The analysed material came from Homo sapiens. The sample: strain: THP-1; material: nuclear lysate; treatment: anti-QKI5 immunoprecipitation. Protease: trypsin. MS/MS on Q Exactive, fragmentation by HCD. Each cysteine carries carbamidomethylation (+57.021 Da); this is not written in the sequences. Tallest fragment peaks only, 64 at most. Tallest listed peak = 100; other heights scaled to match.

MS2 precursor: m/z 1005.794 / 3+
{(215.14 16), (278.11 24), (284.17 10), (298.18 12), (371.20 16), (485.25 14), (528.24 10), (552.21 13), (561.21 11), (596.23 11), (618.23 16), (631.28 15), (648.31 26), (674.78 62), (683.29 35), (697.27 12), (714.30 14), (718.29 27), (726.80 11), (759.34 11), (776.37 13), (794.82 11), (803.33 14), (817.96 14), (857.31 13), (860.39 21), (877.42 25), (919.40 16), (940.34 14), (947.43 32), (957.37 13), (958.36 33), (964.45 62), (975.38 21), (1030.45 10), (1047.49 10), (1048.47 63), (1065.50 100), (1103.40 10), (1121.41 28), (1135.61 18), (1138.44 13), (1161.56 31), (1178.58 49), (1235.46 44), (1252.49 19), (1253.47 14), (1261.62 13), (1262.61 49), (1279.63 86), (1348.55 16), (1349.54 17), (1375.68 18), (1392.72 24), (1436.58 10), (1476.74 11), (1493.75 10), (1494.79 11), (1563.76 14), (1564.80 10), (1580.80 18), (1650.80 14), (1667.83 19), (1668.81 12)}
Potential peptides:
- TPQNSADCTYN(-nh3)LSSTLTLTSTQYNSHK (tentative, 45%)
- PTQNSADCTYN(-nh3)LSSTLTLTSTQYNSHK (doubtful, 5%)
- TPQN(-nh3)SADCTYNLSSTLTLTSTQYNSHK (doubtful, 5%)
Fragment matches for the leading candidate:
{(215.14 16) = TL internal, (278.11 24) = YN internal, (284.17 10) = y2, (298.18 12) = ?, (371.20 16) = y3, (485.25 14) = y4, (528.24 10) = b5, (552.21 13) = ?, (561.21 11) = ?, (596.23 11) = ?, (618.23 16) = ?, (631.28 15) = y5-NH3, (648.31 26) = y5, (674.78 62) = ?, (683.29 35) = ?, (697.27 12) = b7-NH3, (714.30 14) = b7, (718.29 27) = ?, (726.80 11) = ?, (759.34 11) = y6-NH3, (776.37 13) = y6, (794.82 11) = ?, (803.33 14) = ?, (817.96 14) = ?, (857.31 13) = b8-NH3, (860.39 21) = y7-NH3, (877.42 25) = y7, (919.40 16) = ?, (940.34 14) = ?, (947.43 32) = y8-NH3, (957.37 13) = b9-H2O, (958.36 33) = b9-NH3, (964.45 62) = y8, (975.38 21) = b9, (1030.45 10) = ?, (1047.49 10) = y9-H2O, (1048.47 63) = y9-NH3, (1065.50 100) = y9, (1103.40 10) = ?, (1121.41 28) = b10-NH3, (1135.61 18) = ?, (1138.44 13) = b10, (1161.56 31) = y10-NH3, (1178.58 49) = y10, (1235.46 44) = b11, (1252.49 19) = ?, (1253.47 14) = ?, (1261.62 13) = y11-H2O, (1262.61 49) = y11-NH3, (1279.63 86) = y11, (1348.55 16) = b12, (1349.54 17) = b12 isotope, (1375.68 18) = y12-NH3, (1392.72 24) = y12, (1436.58 10) = ?, (1476.74 11) = y13-NH3, (1493.75 10) = y13, (1494.79 11) = ?, (1563.76 14) = y14-NH3, (1564.80 10) = ?, (1580.80 18) = y14, (1650.80 14) = y15-NH3, (1667.83 19) = y15, (1668.81 12) = ?}